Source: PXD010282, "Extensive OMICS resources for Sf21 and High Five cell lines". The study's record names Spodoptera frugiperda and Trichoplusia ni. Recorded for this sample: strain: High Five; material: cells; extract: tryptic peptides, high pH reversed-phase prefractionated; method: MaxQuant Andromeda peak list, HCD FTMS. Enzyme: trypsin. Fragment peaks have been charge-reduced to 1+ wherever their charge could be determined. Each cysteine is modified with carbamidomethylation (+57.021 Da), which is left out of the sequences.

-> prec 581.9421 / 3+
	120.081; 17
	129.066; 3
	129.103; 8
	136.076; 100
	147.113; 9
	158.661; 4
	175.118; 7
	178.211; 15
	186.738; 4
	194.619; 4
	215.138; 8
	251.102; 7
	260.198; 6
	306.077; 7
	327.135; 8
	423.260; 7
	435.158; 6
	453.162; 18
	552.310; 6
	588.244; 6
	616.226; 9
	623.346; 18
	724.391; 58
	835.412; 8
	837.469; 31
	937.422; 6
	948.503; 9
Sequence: YSSDYYQLTAEYLK
Probability: 0.99
Competing matches: none close
PTMs: none | Chemical formula: C81H114N16O27 | Theoretical neutral mass: 1742.8039 Da | Precursor error: +0.3 ppm | Intensity explained: 79% | Bond coverage: 10 of 13 | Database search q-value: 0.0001 | Precursor neutral mass: 1742.804 Da | Order taken from the database: Y1-S2, S3-D4, Y6-Q7
Interpreted peaks:
y1-H2O	129.103
immonium Y	136.076
y1	147.113
internal LT	215.138
b2	251.102
y2	260.198
internal YY	327.135
y3	423.260
b4-H2O	435.158
b4	453.162
y4	552.310
b5	616.226
y5	623.346
y6	724.391
y7	837.469
y8-NH3	948.503